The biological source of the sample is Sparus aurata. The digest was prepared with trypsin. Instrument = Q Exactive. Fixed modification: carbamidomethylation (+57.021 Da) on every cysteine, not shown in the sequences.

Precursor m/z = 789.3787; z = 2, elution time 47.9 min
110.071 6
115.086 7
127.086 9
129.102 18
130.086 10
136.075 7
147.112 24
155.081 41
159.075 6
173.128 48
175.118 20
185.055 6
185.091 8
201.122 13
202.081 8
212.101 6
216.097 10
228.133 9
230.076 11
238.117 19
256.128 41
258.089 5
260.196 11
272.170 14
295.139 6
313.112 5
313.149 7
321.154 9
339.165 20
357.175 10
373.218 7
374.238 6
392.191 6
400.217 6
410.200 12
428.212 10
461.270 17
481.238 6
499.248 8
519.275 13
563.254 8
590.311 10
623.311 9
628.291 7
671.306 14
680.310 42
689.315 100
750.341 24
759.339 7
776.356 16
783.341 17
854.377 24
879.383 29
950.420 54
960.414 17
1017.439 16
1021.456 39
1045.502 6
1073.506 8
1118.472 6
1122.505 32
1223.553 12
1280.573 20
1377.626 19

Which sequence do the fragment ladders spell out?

For the precursor at m/z 789.3787 in charge state 2+, the neutral mass is 1576.743 Da.

Reading from the C-terminal end, the y series starts at water plus a proton (19.018):
y1 147.112: +128.094 = K
y2 260.196: +113.084 = L/I
y3 374.238: +114.042 = N
y4 461.270: +87.032 = S
y5 590.311: +129.041 = E
y6 750.341: +160.030 = C(+57.02)
y7 879.383: +129.042 = E
y8 950.420: +71.037 = A
y9 1021.456: +71.036 = A
y10 1122.505: +101.049 = T
y11 1223.553: +101.048 = T
y12 1280.573: +57.020 = G
y13 1377.626: +97.053 = P
Step from the last y ion to MH+: 200.12 = a gap that could be L/I + S, or T + V

From these steps alone: (200.12 Da)PGTTAAECESNLK. L is written for L/I.

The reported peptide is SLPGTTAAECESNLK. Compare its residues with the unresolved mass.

Gap 200.12 -> SL (200.116)
The peptide's calculated mass is 1576.740 Da.

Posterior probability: 99%
What each peak is: PG-CO internal 127.086, y1-H2O 129.102, y1-NH3 130.086, y1 147.112, PG internal 155.081, GT internal 159.075, a2 173.128, b2 201.122, SN internal 202.081, NL internal 228.133, PGT-H2O internal 238.117, PGT internal 256.128, y2 260.196, PGTT internal 357.175, y3 374.238, PGTTA internal 428.212, y4 461.270, PGTTAA internal 499.248, y5 590.311, y13-H2O^2 680.310, y13^2 689.315, y6 750.341, y7 879.383, y8 950.420, y9 1021.456, y10 1122.505, y11 1223.553, y12 1280.573, y13 1377.626
Likely interfering peptide: RVCEVDSNIVSESNPCPSTSK/3 at m/z 789.03, with y5 519.275, b6 759.339, y7 776.356, b8 960.414, b9 1073.506